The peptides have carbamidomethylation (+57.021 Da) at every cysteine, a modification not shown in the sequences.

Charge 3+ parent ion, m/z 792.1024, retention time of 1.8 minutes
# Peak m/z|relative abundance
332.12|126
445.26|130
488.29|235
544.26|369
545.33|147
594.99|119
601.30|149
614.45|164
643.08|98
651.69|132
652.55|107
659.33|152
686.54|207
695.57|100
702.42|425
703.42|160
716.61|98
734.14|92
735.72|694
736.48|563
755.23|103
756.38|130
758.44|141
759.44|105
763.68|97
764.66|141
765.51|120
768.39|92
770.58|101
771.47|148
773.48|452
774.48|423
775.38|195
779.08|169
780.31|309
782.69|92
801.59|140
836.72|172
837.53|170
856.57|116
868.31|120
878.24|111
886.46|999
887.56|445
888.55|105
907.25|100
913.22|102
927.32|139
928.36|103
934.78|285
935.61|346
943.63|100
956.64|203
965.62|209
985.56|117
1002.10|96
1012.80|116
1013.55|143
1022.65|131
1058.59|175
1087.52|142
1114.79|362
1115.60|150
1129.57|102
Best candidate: M(ox)ALIVDPM(ox)LATGGSVIATIDLLK
Confidence: confident, 99%
Modified residues: oxidation on M1 and oxidation on M8; Calculated mass: 2373.2899 Da; Precursor mass error: -1.9 ppm; Observed mass: 2373.285 Da
Annotated peaks:
ion	m/z
y8	886.46
y7	773.48
y6	702.42
b5	544.26
b22 2+	1114.79
y4	488.29
y19 2+	965.62
b12-H2O 2+	614.45
y6 13C	703.42
b6	659.33
y5	601.30
b5 13C	545.33
b10	1087.52
b7	756.38
b4	445.26
b3	332.12
b11 2+	594.99
y9	985.56
b14 2+	695.57

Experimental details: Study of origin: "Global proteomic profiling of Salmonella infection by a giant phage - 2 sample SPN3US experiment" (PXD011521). Proteins were cut into peptides with trypsin. The peptides were measured on LTQ Orbitrap Velos. Expect fragment mass errors of up to 0.5 m/z.